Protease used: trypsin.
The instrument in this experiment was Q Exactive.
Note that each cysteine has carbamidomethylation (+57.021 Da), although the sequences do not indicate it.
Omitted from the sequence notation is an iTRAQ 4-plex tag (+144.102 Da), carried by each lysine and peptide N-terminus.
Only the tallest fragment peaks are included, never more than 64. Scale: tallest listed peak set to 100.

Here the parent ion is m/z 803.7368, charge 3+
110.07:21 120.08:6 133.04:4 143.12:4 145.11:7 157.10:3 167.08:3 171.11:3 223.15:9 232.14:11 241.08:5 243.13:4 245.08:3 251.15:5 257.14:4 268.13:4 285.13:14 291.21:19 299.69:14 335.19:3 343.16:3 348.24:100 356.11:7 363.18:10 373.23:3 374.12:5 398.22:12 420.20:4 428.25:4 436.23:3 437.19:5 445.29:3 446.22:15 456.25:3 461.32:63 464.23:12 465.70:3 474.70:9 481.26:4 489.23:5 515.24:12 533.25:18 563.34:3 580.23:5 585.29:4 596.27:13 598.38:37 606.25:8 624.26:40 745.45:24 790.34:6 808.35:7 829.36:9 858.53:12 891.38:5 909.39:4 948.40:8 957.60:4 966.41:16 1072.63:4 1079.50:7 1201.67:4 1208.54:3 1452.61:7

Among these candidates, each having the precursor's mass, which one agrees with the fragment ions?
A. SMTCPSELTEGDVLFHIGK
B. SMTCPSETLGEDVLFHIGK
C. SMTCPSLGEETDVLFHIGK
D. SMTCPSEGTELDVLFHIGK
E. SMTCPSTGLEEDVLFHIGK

It's E: SMTCPSTGLEEDVLFHIGK. Matched b and y ions per candidate: 16 for A, 18 for B, 16 for C, 16 for D and 21 for E.

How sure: 99%
What each peak is: 110.07 immonium H; 120.08 immonium F; 133.04 immonium C(cam); 143.12 internal GL-CO; 145.11 cleaved tag; 171.11 internal GL; 223.15 internal HI-CO; 232.14 b1; 243.13 internal LE; 245.08 internal ED; 251.15 internal HI; 257.14 internal FH-CO; 285.13 internal FH; 291.21 y1; 299.69 y4++; 335.19 a2; 343.16 internal PSTG; 348.24 y2; 356.11 internal EED-H2O; 363.18 b2; 373.23 y5++; 374.12 internal EED; 398.22 internal LFH; 436.23 a3; 446.22 b3-H2O; 456.25 internal PSTGL; 461.32 y3; 464.23 b3; 585.29 internal PSTGLE; 596.27 a4; 598.38 y4; 606.25 b4-H2O; 624.26 b4; 745.45 y5; 790.34 b6-H2O; 808.35 b6; 858.53 y6; 891.38 b7-H2O; 909.39 b7; 948.40 b8-H2O; 957.60 y7; 966.41 b8; 1072.63 y8; 1079.50 b9; 1201.67 y9; 1208.54 b10; 1452.61 b12